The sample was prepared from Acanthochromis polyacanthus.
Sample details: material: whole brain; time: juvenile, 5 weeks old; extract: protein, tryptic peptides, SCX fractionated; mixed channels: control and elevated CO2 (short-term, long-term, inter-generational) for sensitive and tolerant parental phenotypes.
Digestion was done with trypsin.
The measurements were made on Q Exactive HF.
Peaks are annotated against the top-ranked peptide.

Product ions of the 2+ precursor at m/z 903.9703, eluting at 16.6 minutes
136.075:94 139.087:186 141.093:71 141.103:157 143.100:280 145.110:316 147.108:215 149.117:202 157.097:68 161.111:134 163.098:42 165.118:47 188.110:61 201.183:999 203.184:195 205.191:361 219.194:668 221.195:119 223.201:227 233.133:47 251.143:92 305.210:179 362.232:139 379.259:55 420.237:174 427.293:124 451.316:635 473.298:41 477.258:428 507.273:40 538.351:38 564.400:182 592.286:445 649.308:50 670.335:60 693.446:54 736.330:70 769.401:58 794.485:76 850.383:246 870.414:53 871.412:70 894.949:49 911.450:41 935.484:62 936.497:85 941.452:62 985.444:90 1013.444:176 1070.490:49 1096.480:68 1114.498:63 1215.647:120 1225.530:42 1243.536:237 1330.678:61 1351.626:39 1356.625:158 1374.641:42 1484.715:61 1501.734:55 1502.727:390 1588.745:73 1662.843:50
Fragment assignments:
451.316: y1 +K[iTRAQ8plex]
564.400: y2 +I
693.446: y3 +E
794.485: y4 +T
1215.647: y8
1330.678: y9 +D
362.232: b1 +[iTRAQ8plex]-G
477.258: b2 +D
592.286: b3 +D
649.308: b4 +G
736.330: b5 +S
850.383: b6 +N
1013.444: b7 +Y
1114.498: b8 +T
1243.536: b9 +E
1356.625: b10 +I
1096.480: b8-H2O
1225.530: b9-H2O
985.444: a7
136.075: immonium Y
305.210: cleaved tag
First choice: [iTRAQ8plex]-GDDGSNYTEIK[iTRAQ8plex]
Estimated confidence: firm, 99%
Competing matches: n/a
Calculated mass: 1805.9257 Da
Precursor mass error: +0.2 ppm
Intensity explained: 37%
Bonds covered: 10 of 10
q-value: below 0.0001